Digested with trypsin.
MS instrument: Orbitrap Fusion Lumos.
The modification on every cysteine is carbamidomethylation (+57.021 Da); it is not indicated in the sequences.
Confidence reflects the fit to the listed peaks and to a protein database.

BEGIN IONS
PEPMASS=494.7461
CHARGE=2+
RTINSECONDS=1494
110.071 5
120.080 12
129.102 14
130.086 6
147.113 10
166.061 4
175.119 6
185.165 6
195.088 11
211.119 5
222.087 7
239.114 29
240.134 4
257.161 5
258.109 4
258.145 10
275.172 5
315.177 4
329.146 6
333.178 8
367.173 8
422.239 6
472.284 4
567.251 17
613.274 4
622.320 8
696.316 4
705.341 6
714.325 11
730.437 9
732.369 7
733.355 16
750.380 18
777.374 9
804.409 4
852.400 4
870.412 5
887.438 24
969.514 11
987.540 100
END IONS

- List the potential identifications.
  {"THQEAFQK": "high"}

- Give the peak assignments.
  y1 (147.113), y2 (275.172), y3 (422.239), y5 (622.320), y6 (750.380), y7 (887.438), b2 (239.114), b3 (367.173), b5 (567.251), b6 (714.325), y1-18 (129.102), y1-17 (130.086), y2-18 (257.161), y2-17 (258.145), y6-18 (732.369), y6-17 (733.355), y7-17 (870.412), b6-18 (696.316), a2 (211.119), QE internal (258.109), QEA internal (329.146), imm(H) (110.071), imm(F) (120.080)

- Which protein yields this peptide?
  Dihydrolipoyllysine-residue succinyltransferase component of 2-oxoglutarate dehydrogenase complex, mitochondrial (g.42201, A0A1B6GT63, Cuerna arida), residues 296 to 303.

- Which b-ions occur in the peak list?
  b2, b3, b5 and b6.